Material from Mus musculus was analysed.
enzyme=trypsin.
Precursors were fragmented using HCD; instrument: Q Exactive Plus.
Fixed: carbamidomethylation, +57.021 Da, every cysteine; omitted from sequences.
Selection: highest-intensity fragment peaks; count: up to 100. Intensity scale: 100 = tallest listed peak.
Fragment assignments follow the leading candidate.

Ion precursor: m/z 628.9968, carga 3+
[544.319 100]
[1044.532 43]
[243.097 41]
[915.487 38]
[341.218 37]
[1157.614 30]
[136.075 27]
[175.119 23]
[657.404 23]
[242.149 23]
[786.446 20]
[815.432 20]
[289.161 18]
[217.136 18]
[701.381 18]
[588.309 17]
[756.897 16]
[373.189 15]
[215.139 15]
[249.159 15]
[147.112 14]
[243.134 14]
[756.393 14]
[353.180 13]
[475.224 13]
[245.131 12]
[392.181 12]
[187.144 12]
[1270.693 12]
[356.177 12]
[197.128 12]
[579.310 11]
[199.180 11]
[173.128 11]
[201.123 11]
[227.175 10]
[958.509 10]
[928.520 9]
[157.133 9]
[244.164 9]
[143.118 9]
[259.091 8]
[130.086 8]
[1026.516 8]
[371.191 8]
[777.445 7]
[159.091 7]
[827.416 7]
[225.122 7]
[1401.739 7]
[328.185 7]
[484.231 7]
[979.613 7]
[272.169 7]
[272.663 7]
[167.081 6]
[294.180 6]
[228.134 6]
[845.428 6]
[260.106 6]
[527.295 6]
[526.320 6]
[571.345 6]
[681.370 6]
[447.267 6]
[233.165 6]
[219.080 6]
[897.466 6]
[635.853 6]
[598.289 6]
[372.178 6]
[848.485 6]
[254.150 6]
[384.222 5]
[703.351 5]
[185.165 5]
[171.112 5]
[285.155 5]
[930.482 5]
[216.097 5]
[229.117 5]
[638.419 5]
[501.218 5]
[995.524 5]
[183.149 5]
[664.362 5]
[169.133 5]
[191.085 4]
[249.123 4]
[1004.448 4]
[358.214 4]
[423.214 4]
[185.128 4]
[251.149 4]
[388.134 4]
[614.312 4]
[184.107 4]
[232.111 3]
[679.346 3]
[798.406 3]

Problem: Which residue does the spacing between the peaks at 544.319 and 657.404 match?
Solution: Spacing 113.085 -> leucine or isoleucine (L/I), residue mass 113.084.

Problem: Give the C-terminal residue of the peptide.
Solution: Arginine, symbol R.

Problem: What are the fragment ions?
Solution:
175.119  y1 +R
447.267  y4 +SGK
544.319  y5 +P
272.663  y5^2
657.404  y6 +I
786.446  y7 +E
915.487  y8 +E
1044.532  y9 +E
1157.614  y10 +L
579.310  y10^2
1270.693  y11 +L
635.853  y11^2
1401.739  y12 +M
243.097  b2 +(ac)-AE
527.295  y5-17
1026.516  y9-18
756.393  y13-18^2
328.185  a3
199.180  internal LL-28
215.139  internal EL-28
217.136  internal ML-28
225.122  internal EL-18
227.175  internal LL
232.111  internal QM-28
242.149  internal LQ
243.134  internal EL
245.131  internal ML
259.091  internal EE
260.106  internal QM
353.180  internal ELQ-18
358.214  internal MLL
371.191  internal ELQ
372.178  internal LEE
373.189  internal LQM
388.134  internal EEE
501.218  internal LEEE
756.897  y13-18^2 iso1

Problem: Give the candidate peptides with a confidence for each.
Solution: (ac)-AELQMLLEEEIPSGKR
Assignment confidence: 99%

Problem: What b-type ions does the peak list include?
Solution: b2.

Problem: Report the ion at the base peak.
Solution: The ion at m/z 544.319 is y5, corresponding to the last 5 residues (PSGKR), charge 1+.